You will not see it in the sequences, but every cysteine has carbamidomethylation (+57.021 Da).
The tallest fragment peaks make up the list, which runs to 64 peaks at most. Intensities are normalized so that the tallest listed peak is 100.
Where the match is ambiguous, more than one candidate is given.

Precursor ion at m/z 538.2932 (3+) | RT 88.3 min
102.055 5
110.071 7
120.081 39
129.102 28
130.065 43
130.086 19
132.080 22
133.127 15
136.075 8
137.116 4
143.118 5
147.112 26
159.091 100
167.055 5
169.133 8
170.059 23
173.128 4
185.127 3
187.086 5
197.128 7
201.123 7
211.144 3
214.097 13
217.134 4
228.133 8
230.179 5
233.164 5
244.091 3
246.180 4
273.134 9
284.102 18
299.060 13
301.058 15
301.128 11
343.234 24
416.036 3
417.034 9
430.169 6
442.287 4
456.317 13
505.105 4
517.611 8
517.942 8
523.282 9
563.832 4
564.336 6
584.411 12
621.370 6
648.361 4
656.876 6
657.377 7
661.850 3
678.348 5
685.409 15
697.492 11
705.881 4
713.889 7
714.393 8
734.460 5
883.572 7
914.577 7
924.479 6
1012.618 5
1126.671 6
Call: WNWNEWLKLPVK [firm]
PTMs: none
Chemical formula: C80H113N19O17
Theoretical neutral mass: 1611.8562 Da
Explained intensity: 52%
Backbone bonds with an ion: 11 of 11
Taxon: Homo sapiens
Measured neutral mass: 1611.858 Da
Peak assignments: 102.055 is immonium E | 129.102 is y(1)-H2O | 130.086 is y(1)-NH3 | 147.112 is y(1) | 159.091 is immonium W | 169.133 is internal PV-CO | 197.128 is internal PV | 211.144 is internal LP | 244.091 is internal NE | 246.180 is y(2) | 273.134 is a(2) | 284.102 is b(2)-NH3 | 301.128 is b(2) | 343.234 is y(3) | 430.169 is internal WNE | 442.287 is y(7)++ | 456.317 is y(4) | 563.832 is y(9)++ | 564.336 is y(9)++ iso1 | 584.411 is y(5) | 648.361 is y(10)-NH3++ | 656.876 is y(10)++ | 657.377 is y(10)++ iso1 | 697.492 is y(6) | 713.889 is y(11)++ | 714.393 is y(11)++ iso1 | 883.572 is y(7) | 1012.618 is y(8) | 1126.671 is y(9)

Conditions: The material is from Homo sapiens. Sample details: extract: whole proteome; method: triplex SILAC (light/medium/heavy), basic reversed-phase fractionation, Q Exactive; silac mix: light lenalidomide 1 uM, medium lenalidomide 10 uM, heavy DMSO; fraction: 12. The peptides result from digestion with trypsin. Fragmented using HCD.